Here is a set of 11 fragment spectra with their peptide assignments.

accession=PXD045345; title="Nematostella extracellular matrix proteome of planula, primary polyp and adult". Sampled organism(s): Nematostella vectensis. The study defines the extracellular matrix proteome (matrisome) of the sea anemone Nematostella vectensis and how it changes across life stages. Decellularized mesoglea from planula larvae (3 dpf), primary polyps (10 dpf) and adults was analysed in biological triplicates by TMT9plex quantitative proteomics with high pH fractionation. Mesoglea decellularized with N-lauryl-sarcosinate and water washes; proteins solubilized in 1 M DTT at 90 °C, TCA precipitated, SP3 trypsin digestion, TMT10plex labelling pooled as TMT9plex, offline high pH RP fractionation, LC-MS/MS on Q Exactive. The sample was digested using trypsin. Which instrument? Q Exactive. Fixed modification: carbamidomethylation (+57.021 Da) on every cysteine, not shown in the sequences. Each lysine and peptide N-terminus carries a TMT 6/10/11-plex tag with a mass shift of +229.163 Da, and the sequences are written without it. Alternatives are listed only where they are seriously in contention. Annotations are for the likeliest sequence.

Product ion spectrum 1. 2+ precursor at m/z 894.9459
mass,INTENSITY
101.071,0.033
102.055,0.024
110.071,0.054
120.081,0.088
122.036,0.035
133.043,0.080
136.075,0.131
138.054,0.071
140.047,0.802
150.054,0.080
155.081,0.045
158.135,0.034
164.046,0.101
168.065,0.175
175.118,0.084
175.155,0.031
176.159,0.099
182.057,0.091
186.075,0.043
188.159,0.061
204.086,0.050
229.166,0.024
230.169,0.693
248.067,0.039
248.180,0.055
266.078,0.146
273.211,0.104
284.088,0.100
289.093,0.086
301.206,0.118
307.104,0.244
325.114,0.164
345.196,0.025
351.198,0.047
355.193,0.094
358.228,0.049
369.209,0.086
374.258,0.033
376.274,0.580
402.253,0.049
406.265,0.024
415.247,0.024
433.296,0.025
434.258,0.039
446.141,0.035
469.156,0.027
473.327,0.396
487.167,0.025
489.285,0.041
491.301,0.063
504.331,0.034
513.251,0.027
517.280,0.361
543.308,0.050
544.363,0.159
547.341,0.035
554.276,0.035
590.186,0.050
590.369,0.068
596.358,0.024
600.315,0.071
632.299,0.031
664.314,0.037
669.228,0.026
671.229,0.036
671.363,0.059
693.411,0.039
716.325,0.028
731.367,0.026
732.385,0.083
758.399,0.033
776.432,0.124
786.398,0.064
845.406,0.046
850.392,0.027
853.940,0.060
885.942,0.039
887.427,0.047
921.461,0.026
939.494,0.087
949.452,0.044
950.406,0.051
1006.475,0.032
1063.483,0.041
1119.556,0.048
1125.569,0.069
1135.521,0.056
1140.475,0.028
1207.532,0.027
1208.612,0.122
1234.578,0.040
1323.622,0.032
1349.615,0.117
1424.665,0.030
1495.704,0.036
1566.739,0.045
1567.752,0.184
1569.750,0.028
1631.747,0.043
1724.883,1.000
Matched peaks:
376.274,y1+
491.301,y2+
590.369,y3+
776.432,y5+
939.494,y6+
1125.569,y7+
301.206,b1+
402.253,b2+
517.280,b3+
664.314,b4+
850.392,b5+
1208.612,y8-CH4SO+
600.315,b4-CH4SO+
786.398,b5-CH4SO+
949.452,b6-CH4SO+
1006.475,b7-CH4SO+
1135.521,b8-CH4SO+
1349.615,b10-CH4SO+
273.211,a1+
374.258,a2+
489.285,a3+
885.942,p-H2O++
102.055,immonium E
136.075,immonium Y
230.169,tag ion
Peptide call: ATDM(+15.99)WYGEVDK 99%
Precursor error: -1.9 ppm

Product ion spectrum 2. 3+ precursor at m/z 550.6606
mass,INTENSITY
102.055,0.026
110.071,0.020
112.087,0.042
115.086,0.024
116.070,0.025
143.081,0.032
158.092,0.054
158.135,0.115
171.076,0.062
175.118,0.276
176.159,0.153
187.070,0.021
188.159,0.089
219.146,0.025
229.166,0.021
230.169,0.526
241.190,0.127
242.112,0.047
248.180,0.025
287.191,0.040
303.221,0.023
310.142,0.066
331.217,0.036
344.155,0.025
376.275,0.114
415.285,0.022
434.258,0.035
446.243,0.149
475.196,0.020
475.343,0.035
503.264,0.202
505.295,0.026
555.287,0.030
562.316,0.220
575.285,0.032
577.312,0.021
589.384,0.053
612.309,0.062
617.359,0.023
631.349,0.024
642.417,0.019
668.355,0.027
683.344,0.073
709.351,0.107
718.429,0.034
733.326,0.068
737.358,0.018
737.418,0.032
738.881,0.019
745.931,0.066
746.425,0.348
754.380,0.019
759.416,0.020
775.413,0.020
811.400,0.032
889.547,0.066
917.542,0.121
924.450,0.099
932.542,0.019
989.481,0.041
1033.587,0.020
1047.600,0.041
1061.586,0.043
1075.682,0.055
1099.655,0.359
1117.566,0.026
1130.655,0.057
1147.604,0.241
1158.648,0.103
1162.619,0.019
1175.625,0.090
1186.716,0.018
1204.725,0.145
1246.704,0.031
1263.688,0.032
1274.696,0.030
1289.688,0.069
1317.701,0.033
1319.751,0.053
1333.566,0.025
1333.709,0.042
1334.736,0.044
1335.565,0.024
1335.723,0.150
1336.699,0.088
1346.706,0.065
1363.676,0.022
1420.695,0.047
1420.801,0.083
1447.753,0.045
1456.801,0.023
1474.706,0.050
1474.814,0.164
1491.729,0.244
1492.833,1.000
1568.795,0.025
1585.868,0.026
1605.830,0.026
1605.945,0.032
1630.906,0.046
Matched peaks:
376.275,y1+
475.343,y2+
589.384,y3+
718.429,y4+
1075.682,y5+
1204.725,y6+
1319.751,y7+
331.217,b1+
446.243,b2+
575.285,b3+
932.542,b4+
1061.586,b5+
1175.625,b6+
1274.696,b7+
1186.716,y6-H2O+
303.221,a1+
1033.587,a5+
1246.704,a7+
102.055,immonium E
230.169,tag ion
Peptide call: TDEKENVK 90%
Precursor error: -0.3 ppm

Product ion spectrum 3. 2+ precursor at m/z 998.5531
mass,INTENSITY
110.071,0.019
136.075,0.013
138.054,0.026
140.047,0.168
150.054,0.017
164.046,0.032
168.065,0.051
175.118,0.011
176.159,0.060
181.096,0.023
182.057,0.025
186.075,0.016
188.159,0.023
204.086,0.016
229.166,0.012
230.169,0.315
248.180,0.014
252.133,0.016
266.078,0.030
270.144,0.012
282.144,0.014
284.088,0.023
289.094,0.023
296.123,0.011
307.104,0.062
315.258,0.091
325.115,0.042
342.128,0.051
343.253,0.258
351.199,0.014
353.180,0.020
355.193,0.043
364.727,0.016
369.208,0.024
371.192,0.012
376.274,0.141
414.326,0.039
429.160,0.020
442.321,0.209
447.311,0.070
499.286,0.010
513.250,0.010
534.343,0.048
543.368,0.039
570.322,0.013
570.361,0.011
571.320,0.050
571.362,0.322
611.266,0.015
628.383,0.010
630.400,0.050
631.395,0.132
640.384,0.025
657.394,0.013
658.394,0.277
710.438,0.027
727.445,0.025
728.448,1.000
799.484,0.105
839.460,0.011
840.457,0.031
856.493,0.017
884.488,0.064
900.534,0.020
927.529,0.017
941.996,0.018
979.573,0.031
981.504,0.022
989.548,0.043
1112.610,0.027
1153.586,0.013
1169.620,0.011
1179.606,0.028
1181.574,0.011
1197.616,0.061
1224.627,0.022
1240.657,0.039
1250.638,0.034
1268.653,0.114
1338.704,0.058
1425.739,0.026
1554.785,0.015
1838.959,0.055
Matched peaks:
376.274,y1+
447.311,y2+
534.343,y3+
631.395,y4+
728.448,y5+
799.484,y6+
900.534,y7+
1112.610,y9+
1338.704,y11+
1425.739,y12+
1554.785,y13+
343.253,b1+
442.321,b2+
571.362,b3+
658.394,b4+
884.488,b6+
1197.616,b9+
1268.653,b10+
710.438,y5-H2O+
979.573,y8-H2O+
1224.627,y10-NH3+
640.384,b4-H2O+
981.504,b7-H2O+
1179.606,b9-H2O+
1250.638,b10-H2O+
315.258,a1+
414.326,a2+
543.368,a3+
630.400,a4+
856.493,a6+
1169.620,a9+
1240.657,a10+
989.548,p-H2O++
252.133,int. PTA-H2O
270.144,int. PTA
282.144,int. PPS
342.128,int. PED
353.180,int. APPS
429.160,int. SPED
611.266,int. PEDPTA
230.169,tag ion
Peptide call: LVESPEDPTAPPSAK 99%
Precursor error: -0.7 ppm

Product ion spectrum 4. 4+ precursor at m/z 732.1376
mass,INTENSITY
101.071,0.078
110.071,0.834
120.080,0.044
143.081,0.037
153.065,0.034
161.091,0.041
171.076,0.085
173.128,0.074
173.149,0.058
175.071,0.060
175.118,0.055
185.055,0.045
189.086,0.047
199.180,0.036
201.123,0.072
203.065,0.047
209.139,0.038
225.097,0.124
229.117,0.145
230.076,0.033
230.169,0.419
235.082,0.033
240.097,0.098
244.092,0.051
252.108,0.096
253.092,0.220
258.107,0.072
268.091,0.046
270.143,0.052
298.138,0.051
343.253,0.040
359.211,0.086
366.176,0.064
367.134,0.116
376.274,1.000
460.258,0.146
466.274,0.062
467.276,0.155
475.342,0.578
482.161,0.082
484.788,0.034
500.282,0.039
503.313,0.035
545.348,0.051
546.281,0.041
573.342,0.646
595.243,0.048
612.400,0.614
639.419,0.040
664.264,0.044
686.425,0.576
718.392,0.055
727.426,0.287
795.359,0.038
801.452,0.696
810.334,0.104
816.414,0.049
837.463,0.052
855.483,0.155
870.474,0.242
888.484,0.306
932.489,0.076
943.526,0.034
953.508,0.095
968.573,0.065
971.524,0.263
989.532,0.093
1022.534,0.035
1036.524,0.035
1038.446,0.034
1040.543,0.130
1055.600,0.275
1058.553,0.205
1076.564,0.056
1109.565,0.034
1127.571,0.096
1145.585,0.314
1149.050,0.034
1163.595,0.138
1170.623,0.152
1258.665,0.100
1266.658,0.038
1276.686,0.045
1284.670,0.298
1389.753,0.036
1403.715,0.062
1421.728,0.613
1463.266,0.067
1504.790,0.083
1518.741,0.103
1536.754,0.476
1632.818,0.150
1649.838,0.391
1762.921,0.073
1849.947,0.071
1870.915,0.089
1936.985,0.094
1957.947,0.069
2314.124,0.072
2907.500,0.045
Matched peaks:
376.274,y1+
475.342,y2+
612.400,y3+
727.426,y4+
855.483,y5+
968.573,y6+
484.788,y6++
1055.600,y7+
1170.623,y8+
1284.670,y9+
1421.728,y10+
1536.754,y11+
1649.838,y12+
1762.921,y13+
1849.947,y14+
1936.985,y15+
359.211,b1+
460.258,b2+
573.342,b3+
686.425,b4+
801.452,b5+
888.484,b6+
989.532,b7+
1076.564,b8+
1163.595,b9+
1276.686,b10+
1389.753,b11+
1504.790,b12+
1870.915,b15+
1957.947,b16+
2314.124,b19+
1266.658,y9-H2O+
1403.715,y10-H2O+
1518.741,y11-H2O+
1632.818,y12-NH3+
816.414,y12-H2O++
870.474,b6-H2O+
971.524,b7-H2O+
1058.553,b8-H2O+
1145.585,b9-H2O+
1258.665,b10-H2O+
1149.050,b19-NH3++
545.348,a3+
1463.266,p++
161.091,int. ST-CO
171.076,int. ST-H2O
173.128,int. SI-CO
175.071,int. SS
185.055,int. DS-H2O
189.086,int. ST
201.123,int. SI
203.065,int. DS
225.097,int. DH-CO
229.117,int. LD
230.076,int. ND
244.092,int. QD
252.108,int. HN
253.092,int. DH
366.176,int. IDH
367.134,int. DHN
482.161,int. DHND
101.071,immonium Q
110.071,immonium H
230.169,tag ion
Peptide call: ETLLDSTSSIIDHNDSLQDHVK 99%
Precursor error: +2.7 ppm

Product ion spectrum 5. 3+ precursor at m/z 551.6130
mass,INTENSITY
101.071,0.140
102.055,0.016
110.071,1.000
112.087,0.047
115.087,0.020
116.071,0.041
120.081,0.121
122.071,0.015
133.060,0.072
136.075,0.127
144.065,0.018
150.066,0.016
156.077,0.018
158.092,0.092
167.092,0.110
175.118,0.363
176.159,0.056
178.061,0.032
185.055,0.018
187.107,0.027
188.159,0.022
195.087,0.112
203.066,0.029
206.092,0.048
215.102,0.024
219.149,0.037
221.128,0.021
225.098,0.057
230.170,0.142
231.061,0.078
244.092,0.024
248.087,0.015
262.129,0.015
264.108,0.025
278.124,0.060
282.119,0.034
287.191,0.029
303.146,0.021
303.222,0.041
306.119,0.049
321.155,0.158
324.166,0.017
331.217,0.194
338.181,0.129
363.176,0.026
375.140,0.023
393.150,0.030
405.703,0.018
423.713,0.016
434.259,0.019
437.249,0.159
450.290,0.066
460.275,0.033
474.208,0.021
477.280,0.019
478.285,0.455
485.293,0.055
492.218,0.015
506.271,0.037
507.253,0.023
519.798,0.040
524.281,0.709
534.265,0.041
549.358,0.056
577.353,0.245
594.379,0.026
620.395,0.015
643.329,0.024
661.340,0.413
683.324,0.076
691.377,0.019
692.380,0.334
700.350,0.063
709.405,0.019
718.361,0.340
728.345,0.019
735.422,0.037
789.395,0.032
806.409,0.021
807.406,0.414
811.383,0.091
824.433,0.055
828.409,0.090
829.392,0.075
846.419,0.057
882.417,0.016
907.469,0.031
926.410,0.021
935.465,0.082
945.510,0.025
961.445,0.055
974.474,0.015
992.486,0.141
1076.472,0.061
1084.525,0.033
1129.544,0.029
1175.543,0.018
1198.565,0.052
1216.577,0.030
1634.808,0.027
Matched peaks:
175.118,y1+
338.181,y2+
437.249,y3+
524.281,y4+
661.340,y5+
718.361,y6+
846.419,y7+
423.713,y7++
961.445,y8+
1076.472,y9+
1175.543,y10+
331.217,b1+
478.285,b2+
577.353,b3+
692.380,b4+
807.406,b5+
935.465,b6+
992.486,b7+
1129.544,b8+
1216.577,b9+
158.092,y1-NH3+
321.155,y2-NH3+
506.271,y4-H2O+
507.253,y4-NH3+
643.329,y5-H2O+
700.350,y6-H2O+
828.409,y7-H2O+
829.392,y7-NH3+
460.275,b2-H2O+
789.395,b5-H2O+
974.474,b7-H2O+
1198.565,b9-H2O+
303.222,a1+
450.290,a2+
549.358,a3+
907.469,a6+
167.092,int. GH-CO
187.107,int. SV
195.087,int. GH
203.066,int. DD-CO
215.102,int. VD
225.098,int. HS
231.061,int. DD
244.092,int. DQ
264.108,int. GHS-H2O
282.119,int. GHS
324.166,int. HSV
101.071,immonium Q
110.071,immonium H
112.087,immonium R-NH3
120.081,immonium F
136.075,immonium Y
230.170,tag ion
Peptide call: TFVDDQGHSVYR 99%
Precursor error: +0.9 ppm

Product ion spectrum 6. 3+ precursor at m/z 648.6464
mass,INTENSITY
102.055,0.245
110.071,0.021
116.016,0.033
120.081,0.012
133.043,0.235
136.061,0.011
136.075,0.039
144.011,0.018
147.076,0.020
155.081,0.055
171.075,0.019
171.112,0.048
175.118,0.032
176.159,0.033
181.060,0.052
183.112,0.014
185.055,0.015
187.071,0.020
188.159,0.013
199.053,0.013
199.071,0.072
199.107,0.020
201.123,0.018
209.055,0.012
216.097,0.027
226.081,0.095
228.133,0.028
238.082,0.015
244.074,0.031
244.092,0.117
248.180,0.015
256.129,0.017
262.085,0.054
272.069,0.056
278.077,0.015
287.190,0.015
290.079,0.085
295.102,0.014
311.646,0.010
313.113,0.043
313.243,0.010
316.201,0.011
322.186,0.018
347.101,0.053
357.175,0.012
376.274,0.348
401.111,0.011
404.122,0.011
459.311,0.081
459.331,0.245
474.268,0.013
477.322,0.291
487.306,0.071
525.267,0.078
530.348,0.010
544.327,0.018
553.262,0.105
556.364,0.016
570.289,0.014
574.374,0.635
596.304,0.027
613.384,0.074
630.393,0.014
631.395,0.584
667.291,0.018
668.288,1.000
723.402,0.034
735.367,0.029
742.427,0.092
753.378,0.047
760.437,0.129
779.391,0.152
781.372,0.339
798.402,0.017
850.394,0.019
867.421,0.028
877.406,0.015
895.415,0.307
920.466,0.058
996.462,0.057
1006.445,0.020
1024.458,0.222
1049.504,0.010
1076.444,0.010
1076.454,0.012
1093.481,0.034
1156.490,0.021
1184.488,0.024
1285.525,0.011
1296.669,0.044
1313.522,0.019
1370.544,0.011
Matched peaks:
376.274,y1+
477.322,y2+
574.374,y3+
631.395,y4+
316.201,y4++
760.437,y5+
920.466,y6+
1049.504,y7+
553.262,b2+
668.288,b3+
781.372,b4+
895.415,b5+
1024.458,b6+
1184.488,b7+
1313.522,b8+
1370.544,b9+
459.311,y2-H2O+
556.364,y3-H2O+
613.384,y4-H2O+
742.427,y5-H2O+
877.406,b5-H2O+
1006.445,b6-H2O+
753.378,a4+
867.421,a5+
996.462,a6+
1156.490,a7+
155.081,int. GP
171.112,int. PT-CO
187.071,int. EG
199.107,int. PT
216.097,int. NE-CO
226.081,int. NE-H2O
228.133,int. IN
244.092,int. NE
256.129,int. GPT
262.085,int. EC-CO
272.069,int. EC-H2O
290.079,int. EC
347.101,int. CEG
357.175,int. INE
404.122,int. NEC
102.055,immonium E
133.043,immonium C(cam)
136.075,immonium Y
Peptide call: CYDINECEGPTK 99%
Precursor error: +0.2 ppm

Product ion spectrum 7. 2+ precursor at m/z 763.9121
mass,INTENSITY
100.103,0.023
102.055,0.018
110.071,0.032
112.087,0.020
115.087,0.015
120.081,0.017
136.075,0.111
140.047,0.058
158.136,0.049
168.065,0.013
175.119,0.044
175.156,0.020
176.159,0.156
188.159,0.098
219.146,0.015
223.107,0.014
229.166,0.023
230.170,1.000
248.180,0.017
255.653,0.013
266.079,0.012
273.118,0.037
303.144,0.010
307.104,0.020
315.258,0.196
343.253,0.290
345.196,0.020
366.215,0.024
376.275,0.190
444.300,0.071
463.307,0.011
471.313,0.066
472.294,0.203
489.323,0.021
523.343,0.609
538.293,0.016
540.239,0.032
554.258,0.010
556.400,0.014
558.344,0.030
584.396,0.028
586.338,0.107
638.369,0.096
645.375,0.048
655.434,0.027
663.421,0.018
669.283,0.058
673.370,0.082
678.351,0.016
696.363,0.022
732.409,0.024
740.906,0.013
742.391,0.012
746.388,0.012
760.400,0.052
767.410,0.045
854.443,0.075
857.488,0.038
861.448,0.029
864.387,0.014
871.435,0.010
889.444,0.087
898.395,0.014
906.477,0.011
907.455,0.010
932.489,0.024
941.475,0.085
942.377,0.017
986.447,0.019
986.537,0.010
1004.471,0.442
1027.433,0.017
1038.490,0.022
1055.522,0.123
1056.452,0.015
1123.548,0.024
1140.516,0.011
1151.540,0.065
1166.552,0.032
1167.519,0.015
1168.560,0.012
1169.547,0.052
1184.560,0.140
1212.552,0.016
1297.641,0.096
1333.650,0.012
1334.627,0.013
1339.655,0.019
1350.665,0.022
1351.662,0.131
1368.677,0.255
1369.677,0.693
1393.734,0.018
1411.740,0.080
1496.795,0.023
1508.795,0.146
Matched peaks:
376.275,y1+
523.343,y2+
638.369,y3+
767.410,y4+
854.443,y5+
941.475,y6+
1055.522,y7+
1184.560,y8+
343.253,b1+
472.294,b2+
586.338,b3+
673.370,b4+
760.400,b5+
889.444,b6+
1004.471,b7+
1151.540,b8+
1038.490,y7-NH3+
1166.552,y8-H2O+
742.391,b5-H2O+
871.435,b6-H2O+
315.258,a1+
444.300,a2+
558.344,a3+
645.375,a4+
732.409,a5+
861.448,a6+
1123.548,a8+
102.055,immonium E
120.081,immonium F
230.170,tag ion
Peptide call: LENSSEDFK 99%
Precursor error: +4.4 ppm

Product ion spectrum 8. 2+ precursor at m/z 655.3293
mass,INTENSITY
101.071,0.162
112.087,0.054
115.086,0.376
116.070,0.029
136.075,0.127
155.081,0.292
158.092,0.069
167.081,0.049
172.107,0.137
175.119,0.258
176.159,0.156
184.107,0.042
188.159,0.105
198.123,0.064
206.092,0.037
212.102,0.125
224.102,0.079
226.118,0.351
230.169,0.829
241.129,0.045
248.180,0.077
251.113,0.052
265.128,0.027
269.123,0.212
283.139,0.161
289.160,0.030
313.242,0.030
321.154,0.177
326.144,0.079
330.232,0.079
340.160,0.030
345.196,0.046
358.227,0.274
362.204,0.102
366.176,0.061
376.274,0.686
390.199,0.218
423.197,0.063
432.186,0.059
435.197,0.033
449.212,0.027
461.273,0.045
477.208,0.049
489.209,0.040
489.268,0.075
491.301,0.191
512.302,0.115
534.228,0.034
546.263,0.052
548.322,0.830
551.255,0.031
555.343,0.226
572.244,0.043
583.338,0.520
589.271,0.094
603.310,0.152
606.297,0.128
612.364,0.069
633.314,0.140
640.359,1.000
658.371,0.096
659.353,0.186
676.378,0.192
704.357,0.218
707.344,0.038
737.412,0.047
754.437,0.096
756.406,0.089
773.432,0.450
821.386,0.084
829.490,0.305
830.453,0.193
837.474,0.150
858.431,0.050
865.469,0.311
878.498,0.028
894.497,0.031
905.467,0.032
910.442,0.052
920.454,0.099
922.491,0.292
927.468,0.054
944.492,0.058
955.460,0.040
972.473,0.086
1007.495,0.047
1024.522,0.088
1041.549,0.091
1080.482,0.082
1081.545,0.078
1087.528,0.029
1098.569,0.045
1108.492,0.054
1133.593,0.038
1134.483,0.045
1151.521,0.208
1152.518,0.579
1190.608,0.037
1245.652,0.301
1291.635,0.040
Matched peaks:
175.119,y1+
606.297,y5+
707.344,y6+
821.386,y7+
920.454,y8+
390.199,b1+
489.268,b2+
603.310,b3+
704.357,b4+
858.431,b6+
972.473,b7+
158.092,y1-NH3+
321.154,y2-NH3+
435.197,y3-NH3+
589.271,y5-NH3+
362.204,a1+
461.273,a2+
112.087,immonium R-NH3
136.075,immonium Y
230.169,tag ion
Peptide call: CVNTPGNYR 90%
Precursor error: -0.5 ppm

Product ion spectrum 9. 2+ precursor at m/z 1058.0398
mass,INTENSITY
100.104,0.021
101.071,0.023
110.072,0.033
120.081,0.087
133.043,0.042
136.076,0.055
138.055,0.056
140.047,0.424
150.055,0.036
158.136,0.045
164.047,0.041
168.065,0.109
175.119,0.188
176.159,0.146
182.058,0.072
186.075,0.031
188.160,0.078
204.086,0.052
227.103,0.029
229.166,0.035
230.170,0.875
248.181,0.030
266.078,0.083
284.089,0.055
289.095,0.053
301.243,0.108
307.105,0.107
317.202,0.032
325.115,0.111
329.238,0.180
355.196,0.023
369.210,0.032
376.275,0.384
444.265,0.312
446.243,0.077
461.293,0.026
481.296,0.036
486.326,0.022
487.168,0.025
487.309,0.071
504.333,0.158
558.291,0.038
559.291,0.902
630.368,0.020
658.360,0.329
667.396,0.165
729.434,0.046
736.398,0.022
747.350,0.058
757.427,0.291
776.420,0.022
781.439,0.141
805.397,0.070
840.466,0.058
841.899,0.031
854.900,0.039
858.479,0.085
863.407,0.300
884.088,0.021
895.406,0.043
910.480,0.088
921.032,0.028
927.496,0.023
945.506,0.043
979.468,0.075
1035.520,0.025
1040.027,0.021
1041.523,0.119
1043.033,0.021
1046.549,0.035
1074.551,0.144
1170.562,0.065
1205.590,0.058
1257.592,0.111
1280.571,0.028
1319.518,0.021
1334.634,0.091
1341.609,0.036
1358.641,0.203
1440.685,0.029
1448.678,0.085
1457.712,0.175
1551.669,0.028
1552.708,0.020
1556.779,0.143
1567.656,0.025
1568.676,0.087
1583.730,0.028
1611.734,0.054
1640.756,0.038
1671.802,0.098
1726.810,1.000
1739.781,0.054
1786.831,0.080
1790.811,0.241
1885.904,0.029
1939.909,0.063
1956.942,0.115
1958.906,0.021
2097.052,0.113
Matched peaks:
376.275,y1+
504.333,y2+
667.396,y3+
781.439,y4+
910.480,y5+
1041.523,y6+
1170.562,y7+
1257.592,y8+
1358.641,y9+
1457.712,y10+
1556.779,y11+
1671.802,y12+
1786.831,y13+
329.238,b1+
444.265,b2+
559.291,b3+
658.360,b4+
757.427,b5+
858.479,b6+
945.506,b7+
1074.551,b8+
1205.590,b9+
1334.634,b10+
1448.678,b11+
1611.734,b12+
1739.781,b13+
486.326,y2-H2O+
487.309,y2-NH3+
1341.609,y9-NH3+
1440.685,y10-NH3+
840.466,b6-H2O+
927.496,b7-H2O+
301.243,a1+
630.368,a4+
729.434,a5+
1046.549,a8+
101.071,immonium Q
136.076,immonium Y
230.170,tag ion
Peptide call: VDDVVTSEMENYQK 99%
Precursor error: +2.0 ppm

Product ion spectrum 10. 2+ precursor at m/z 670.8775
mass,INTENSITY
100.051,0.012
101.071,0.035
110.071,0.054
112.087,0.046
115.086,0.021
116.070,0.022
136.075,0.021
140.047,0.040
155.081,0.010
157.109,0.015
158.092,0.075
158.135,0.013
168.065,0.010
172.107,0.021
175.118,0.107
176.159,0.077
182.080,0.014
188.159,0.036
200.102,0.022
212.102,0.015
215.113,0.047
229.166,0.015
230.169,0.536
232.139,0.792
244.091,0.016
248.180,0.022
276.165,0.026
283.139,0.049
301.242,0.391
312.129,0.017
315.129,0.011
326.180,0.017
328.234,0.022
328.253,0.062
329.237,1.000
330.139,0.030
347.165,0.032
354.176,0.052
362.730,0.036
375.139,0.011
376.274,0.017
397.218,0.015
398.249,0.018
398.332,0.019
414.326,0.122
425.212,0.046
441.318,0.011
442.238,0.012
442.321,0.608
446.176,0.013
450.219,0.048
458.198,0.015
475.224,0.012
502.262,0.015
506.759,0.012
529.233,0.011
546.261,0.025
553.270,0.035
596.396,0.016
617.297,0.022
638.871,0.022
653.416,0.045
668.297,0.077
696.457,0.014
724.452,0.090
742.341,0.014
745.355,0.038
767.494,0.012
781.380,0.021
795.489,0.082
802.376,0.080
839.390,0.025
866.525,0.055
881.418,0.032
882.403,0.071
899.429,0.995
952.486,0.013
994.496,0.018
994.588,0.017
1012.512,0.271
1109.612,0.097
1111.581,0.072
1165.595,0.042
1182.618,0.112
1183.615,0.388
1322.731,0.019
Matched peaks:
175.118,y1+
232.139,y2+
347.165,y3+
475.224,y4+
546.261,y5+
617.297,y6+
745.355,y8+
802.376,y9+
899.429,y10+
450.219,y10++
1012.512,y11+
506.759,y11++
329.237,b1+
442.321,b2+
596.396,b4+
653.416,b5+
724.452,b6+
795.489,b7+
866.525,b8+
994.588,b9+
1109.612,b10+
157.109,y1-H2O+
158.092,y1-NH3+
215.113,y2-NH3+
330.139,y3-NH3+
458.198,y4-NH3+
529.233,y5-NH3+
881.418,y10-H2O+
882.403,y10-NH3+
994.496,y11-H2O+
301.242,a1+
414.326,a2+
696.457,a6+
767.494,a7+
155.081,int. PG
172.107,int. AQ-CO
200.102,int. AQ
212.102,int. PGG
244.091,int. QD
283.139,int. PGGA
315.129,int. AQD
354.176,int. PGGAA
425.212,int. PGGAAA
101.071,immonium Q
112.087,immonium R-NH3
230.169,tag ion
Peptide call: VIPGGAAAQDGR 99%
Precursor error: -0.5 ppm

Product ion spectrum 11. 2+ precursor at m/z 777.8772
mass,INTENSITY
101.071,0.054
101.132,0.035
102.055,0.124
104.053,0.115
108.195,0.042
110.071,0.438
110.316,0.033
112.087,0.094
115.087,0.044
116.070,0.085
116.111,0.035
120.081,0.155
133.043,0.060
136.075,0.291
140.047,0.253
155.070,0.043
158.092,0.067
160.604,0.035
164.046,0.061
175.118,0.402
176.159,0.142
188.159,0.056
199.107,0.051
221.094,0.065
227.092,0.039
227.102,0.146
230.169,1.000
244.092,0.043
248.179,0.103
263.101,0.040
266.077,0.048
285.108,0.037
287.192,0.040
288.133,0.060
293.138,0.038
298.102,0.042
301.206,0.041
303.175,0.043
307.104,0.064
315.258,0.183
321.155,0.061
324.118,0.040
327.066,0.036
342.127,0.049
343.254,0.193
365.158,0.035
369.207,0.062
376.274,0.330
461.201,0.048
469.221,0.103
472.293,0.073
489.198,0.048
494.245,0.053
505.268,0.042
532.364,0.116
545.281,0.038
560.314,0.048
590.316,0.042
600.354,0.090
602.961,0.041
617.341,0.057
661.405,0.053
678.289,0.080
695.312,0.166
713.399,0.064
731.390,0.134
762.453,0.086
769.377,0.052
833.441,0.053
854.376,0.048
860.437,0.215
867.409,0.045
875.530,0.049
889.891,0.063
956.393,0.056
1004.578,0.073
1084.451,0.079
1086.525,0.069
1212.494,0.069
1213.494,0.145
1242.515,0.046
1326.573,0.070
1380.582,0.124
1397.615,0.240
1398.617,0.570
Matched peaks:
175.118,y1+
469.221,y3+
695.312,y5+
1212.494,y9+
343.254,b1+
472.293,b2+
600.354,b3+
731.390,b4+
860.437,b5+
1086.525,b7+
158.092,y1-NH3+
321.155,y2-NH3+
678.289,y5-NH3+
315.258,a1+
101.071,immonium Q
102.055,immonium E
104.053,immonium M
112.087,immonium R-NH3
136.075,immonium Y
230.169,tag ion
Peptide call: IEQMEPEMYR 99%
Precursor error: -1.4 ppm